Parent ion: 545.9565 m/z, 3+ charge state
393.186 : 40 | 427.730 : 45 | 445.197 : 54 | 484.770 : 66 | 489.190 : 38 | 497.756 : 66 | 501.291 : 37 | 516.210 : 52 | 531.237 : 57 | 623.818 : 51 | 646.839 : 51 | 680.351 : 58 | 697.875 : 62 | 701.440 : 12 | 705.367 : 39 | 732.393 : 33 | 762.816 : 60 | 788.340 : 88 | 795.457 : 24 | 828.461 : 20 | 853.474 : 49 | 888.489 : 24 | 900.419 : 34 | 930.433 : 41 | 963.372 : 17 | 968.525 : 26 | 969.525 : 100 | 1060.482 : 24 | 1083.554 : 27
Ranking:
#1 YLIYDPYKNYKR 90%
Intensity explained: 21% | Cleavages seen: 4 of 11 | Measured neutral mass: 1634.848 Da
Fragment annotation:
| m/z | ion |
|---|---|
| 968.525 | y7 |
| 484.770 | y7++ |
| 1083.554 | y8 |
| 623.818 | y9++ |
| 680.351 | y10++ |
| 427.730 | y6-NH3++ |

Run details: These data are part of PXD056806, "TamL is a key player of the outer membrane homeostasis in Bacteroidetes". The sample was sourced from Flavobacterium johnsoniae. Recorded for this sample: medium: CYE medium. The digestion used trypsin. Spectra from timsTOF Pro.